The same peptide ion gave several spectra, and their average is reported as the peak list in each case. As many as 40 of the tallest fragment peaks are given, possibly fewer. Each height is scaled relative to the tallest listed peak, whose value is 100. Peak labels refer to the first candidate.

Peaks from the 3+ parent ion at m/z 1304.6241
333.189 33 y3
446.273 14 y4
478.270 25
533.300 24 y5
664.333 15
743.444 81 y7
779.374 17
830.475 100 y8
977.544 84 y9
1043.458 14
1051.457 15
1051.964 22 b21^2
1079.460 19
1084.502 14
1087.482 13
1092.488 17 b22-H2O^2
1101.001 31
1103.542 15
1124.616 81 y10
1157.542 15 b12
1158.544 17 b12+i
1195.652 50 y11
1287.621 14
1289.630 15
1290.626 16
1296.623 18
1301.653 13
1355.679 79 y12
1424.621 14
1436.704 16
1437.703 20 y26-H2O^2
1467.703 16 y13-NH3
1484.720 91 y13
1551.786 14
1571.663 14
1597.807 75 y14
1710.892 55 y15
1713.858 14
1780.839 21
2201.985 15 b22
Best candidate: ALAM[Oxidation]GGIFGGEHSGVN[Deamidated]DETQNVLLEC[Carbamidomethyl]AFFSPLSITGR
Chance of being right: 65%
Alternative assignments: ALAM[Oxidation]GGIFGGEHSGVNDETQN[Deamidated]VLLEC[Carbamidomethyl]AFFSPLSITGR (25%)
Protein: Phenylalanine--tRNA ligase beta subunit (pheT, P07395) | Organism: Escherichia coli

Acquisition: The sample was taken from Escherichia coli. Fragmentation: HCD.